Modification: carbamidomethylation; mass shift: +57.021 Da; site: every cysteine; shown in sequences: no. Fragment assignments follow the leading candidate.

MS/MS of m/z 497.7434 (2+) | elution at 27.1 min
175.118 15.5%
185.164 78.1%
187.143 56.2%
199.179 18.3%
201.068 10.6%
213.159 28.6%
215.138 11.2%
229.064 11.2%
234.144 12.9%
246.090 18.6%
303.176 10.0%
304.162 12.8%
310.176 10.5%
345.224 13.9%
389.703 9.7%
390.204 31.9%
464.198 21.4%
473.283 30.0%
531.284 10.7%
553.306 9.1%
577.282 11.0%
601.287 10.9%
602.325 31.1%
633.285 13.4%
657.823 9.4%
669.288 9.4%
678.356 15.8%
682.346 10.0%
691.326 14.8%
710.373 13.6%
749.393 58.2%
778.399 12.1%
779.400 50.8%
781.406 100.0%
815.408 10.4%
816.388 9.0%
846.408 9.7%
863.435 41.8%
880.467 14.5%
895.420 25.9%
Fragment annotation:
y6	749.39
y7	863.44
y5	602.33
y4	473.28
b2	246.09
y1	175.12
y3	345.22
b2-NH3	229.06
y7-NH3	846.41
Best hit: MNFEQGLR
ID confidence: confident
Could also be: none in contention
Modified residues: none
Theoretical neutral mass: 993.4702 Da
Mass error: +2.1 ppm
Intensity explained: 26%
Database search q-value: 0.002
Source protein: Seipin (SEI1, Q06058)
Protein positions: 230-237
Taxon: Saccharomyces cerevisiae
Observed mass: 993.472 Da
Order taken from the database: G6-L7

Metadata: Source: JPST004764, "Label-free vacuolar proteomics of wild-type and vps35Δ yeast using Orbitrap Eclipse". Material from Saccharomyces cerevisiae was analysed. Sample conditions: strain: BY4741; material: isolated vacuoles; genotype: vps35 deletion; time: stationary phase. For digestion, trypsin was used. Acquired on Orbitrap Eclipse with HCD.